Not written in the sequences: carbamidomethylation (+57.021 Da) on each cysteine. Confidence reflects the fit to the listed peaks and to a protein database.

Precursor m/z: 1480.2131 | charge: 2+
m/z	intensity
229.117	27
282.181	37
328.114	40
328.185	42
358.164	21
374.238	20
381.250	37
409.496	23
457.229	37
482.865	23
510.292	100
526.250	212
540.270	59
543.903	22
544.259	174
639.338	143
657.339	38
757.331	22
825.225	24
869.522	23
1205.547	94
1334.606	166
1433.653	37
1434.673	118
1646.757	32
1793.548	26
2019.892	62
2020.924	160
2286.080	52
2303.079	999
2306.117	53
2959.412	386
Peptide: VVEESIPSVGSDDVIVECNKNDAEQVK
Confidence: 90%
Close rivals: none found
Modified residues: only the fixed ones; Error: -0.4 ppm; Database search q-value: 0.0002; From protein: A-type ATP synthase subunit E (atpE, A0A060HIZ5)
Annotation: 374.24 = y3 +QVK; 1205.55 = y10; 1334.61 = y11 +E; 1433.65 = y12 +V; 2019.89 = y18; 2303.08 = y21 +PSV; 328.19 = b3 +VVE; 457.23 = b4 +E; 544.26 = b5 +S; 657.34 = b6 +I; 2286.08 = y21-NH3; 526.25 = b5-H2O; 639.34 = b6-H2O; 2959.41 = precursor; 229.12 = VE internal

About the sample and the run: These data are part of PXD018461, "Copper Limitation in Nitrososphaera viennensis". Sample origin: Nitrososphaera viennensis EN76. Enzymatic digestion was performed using trypsin. Data acquired on Q Exactive Plus. These are deconvoluted peaks, so an ion of higher charge, the precursor included, can appear at its 1+ m/z.